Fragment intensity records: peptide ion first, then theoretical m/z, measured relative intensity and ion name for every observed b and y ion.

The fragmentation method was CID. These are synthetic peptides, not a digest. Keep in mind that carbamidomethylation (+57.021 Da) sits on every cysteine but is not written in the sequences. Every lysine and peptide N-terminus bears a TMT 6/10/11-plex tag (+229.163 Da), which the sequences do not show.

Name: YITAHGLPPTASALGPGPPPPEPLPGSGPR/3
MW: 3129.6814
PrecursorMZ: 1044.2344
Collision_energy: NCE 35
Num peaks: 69
329.19 6 y3
393.23 3 b1
416.23 3 y4
436.75 3 b6^2
473.25 12 y5
493.29 9 b7^2
503.77 3 y10^2
506.32 6 b2
541.81 3 b8^2
552.30 26 y11^2
570.30 47 y6
590.34 3 b9^2
600.82 18 y12^2
607.37 6 b3
640.86 6 b10^2
649.35 94 y13^2
676.38 6 b11^2
678.40 15 b4
683.38 9 y7
719.90 6 b12^2
726.39 74 y15^2
754.90 82 y16^2
755.42 29 b13^2
780.44 29 y8
811.96 56 b14^2
815.46 12 b5
840.47 100 b15^2
872.48 24 b6
889.00 15 b16^2
890.47 3 y19^2
909.48 29 y9
917.51 85 b17^2
925.99 29 y20^2
966.03 32 b18^2
976.52 12 y21^2
985.57 100 b7
1006.53 35 y10
1014.56 21 b19^2
1025.04 35 y22^2
1073.57 88 y23^2
1082.62 6 b8
1103.58 38 y11
1111.61 6 b21^2
1130.11 9 y24^2
1158.62 15 y25^2
1176.13 18 b22^2
1179.67 9 b9
1200.64 47 y12
1227.15 9 y26^2
1262.67 9 y27^2
1280.72 29 b10
1281.20 38 b24^2
1297.69 59 y13
1313.19 9 y28^2
1329.73 6 b25^2
1351.76 6 b11
1354.71 9 y14
1369.73 9 y29^2
1401.76 6 b27^2
1430.27 6 b28^2
1451.76 68 y15
1478.79 9 b29^2
1508.79 47 y16
1509.83 41 b13
1621.87 12 y17
1622.91 35 b14
1679.93 44 b15
1834.01 12 b17
1931.06 9 b18

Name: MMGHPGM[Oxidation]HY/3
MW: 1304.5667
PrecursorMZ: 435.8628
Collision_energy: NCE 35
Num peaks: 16
182.08 19 y1
310.63 100 y5^2
319.14 5 y2
343.67 100 b4^2
361.21 2 b1
379.16 2 y6^2
392.20 3 b5^2
420.71 16 b6^2
466.18 2 y3
492.25 6 b2
494.22 11 b7^2
523.20 7 y4
549.27 71 b3
562.75 59 b8^2
620.25 79 y5
686.33 56 b4

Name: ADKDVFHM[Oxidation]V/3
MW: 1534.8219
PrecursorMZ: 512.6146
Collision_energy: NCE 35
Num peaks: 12
201.59 5 y3^2
265.12 11 y2
402.18 7 y3
416.23 4 b2
444.76 53 b4^2
494.30 18 b5^2
549.25 3 y4
560.80 5 y7^2
567.83 58 b6^2
636.36 100 b7^2
648.32 8 y5
709.88 1 b8^2

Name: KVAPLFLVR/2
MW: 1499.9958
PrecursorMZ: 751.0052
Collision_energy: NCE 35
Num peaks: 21
274.19 2 y2
387.27 2 y3
427.80 6 b4^2
457.79 1 y8^2
484.34 36 b5^2
534.34 3 y4
557.87 100 b6^2
587.43 43 b1
614.42 74 b7^2
647.42 3 y5
663.95 30 b8^2
686.50 29 b2
744.48 11 y6
757.53 16 b3
815.51 23 y7
854.59 3 b4
914.58 43 y8
967.67 14 b5
1114.74 15 b6
1227.82 19 b7
1326.89 37 b8

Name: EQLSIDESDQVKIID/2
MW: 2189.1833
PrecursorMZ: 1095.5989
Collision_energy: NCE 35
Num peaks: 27
359.21 3 b1
487.27 14 b2
600.36 13 b3
638.35 1 y9^2
687.39 17 b4
717.47 12 y4
795.92 4 y12^2
800.47 11 b5
816.54 5 y5
915.50 82 b6
916.00 52 b12^2
944.60 29 y6
972.54 86 b13^2
1029.08 100 b14^2
1044.54 13 b7
1059.62 14 y7
1131.57 3 b8
1146.66 11 y8
1246.60 34 b9
1275.70 22 y9
1374.66 6 b10
1390.73 16 y10
1473.73 7 b11
1503.81 7 y11
1590.84 8 y12
1703.93 4 y13
1831.98 1 y14

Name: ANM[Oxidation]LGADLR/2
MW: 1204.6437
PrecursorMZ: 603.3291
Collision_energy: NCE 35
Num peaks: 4
288.20 100 y2
562.29 17 b3
791.41 8 y7
918.46 33 b7

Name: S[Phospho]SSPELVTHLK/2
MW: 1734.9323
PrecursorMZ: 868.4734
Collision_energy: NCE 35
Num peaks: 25
376.28 72 y1
397.17 12 b1
470.31 3 y6^2
484.20 2 b2
489.36 35 y2
534.83 7 y7^2
571.23 15 b3
583.36 4 y8^2
624.30 6 b9^2
626.42 32 y3
668.29 9 b4
670.39 9 y10^2
680.84 22 b10^2
727.47 58 y4
797.33 35 b5
826.53 39 y5
910.41 16 b6
939.62 29 y6
1009.48 34 b7
1068.66 6 y7
1165.71 100 y8
1247.59 10 b9
1252.75 21 y9
1339.78 26 y10
1360.67 33 b10

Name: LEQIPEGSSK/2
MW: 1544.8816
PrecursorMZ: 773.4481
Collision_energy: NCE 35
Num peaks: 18
343.25 7 b1
376.28 3 y1
463.31 4 y2
472.30 18 b2
473.77 3 y7^2
550.34 2 y3
600.36 56 b3
607.36 19 y4
713.44 51 b4
736.40 3 y5
833.46 100 y6
939.53 8 b6
946.54 11 y7
996.56 1 b7
1074.60 7 y8
1083.59 2 b8
1170.62 1 b9
1203.64 7 y9

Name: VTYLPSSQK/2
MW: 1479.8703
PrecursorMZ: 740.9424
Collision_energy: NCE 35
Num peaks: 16
329.24 11 b1
376.28 12 y1
430.29 10 b2
504.33 3 y2
591.37 8 y3
593.35 33 b3
678.40 13 y4
706.43 69 b4
775.45 100 y5
803.49 2 b5
888.54 19 y6
890.52 3 b6
977.55 2 b7
1051.60 10 y7
1105.61 5 b8
1152.65 26 y8